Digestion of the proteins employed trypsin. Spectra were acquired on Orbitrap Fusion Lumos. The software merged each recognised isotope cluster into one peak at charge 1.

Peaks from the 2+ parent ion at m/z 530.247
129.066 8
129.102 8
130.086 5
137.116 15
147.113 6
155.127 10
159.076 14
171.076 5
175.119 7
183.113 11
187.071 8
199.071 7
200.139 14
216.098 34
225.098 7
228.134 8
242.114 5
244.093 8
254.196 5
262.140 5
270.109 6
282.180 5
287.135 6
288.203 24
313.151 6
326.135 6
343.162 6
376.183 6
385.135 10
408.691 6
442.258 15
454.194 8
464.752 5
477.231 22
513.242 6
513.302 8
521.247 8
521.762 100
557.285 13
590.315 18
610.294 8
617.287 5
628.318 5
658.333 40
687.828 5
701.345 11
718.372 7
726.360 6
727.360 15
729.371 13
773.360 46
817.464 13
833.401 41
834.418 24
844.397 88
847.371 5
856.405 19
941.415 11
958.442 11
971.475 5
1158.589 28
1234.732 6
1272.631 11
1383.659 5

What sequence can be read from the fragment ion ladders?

The uncharged mass of the precursor at m/z 530.247 (2+) is 1058.479 Da.

y ions read from the C-terminal end; the starting point is water plus a proton (19.018):
y1 155.127: +136.109 = K(+8.01)
y2 254.196: +99.069 = V
y4 442.258: +188.062 = a gap that could be G + M, or S + T
y5 557.285: +115.027 = D
y6 658.333: +101.048 = T
y7 773.360: +115.027 = D
y8 844.397: +71.037 = A
y9 958.442: +114.045 = N
Spacing between the final y ion and MH+: 101.04 = T

b ladder (N-terminus first), start = proton (1.007):
b2 216.098: +215.091 = a gap that could be N + T, or Q + S
b3 287.135: +71.037 = A

What the steps support is TNADTD[gap 188.062]VK[Label:13C(6)15N(2)]; they leave the rest open.

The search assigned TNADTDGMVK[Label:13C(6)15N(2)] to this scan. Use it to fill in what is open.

GM weighs 188.062, for the gap of 188.062.
Whole peptide: calculated 1058.479 Da, measured 1058.479.

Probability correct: 0.99
Assignments:
137.12 y1-H2O
155.13 y1
199.07 b2-NH3
216.10 b2
254.20 y2
270.11 b3-NH3
287.14 b3
385.14 b4-NH3
442.26 y4
521.25 precursor-H2O(2+)
557.29 y5
658.33 y6
773.36 y7
844.40 y8
941.42 y9-NH3
958.44 y9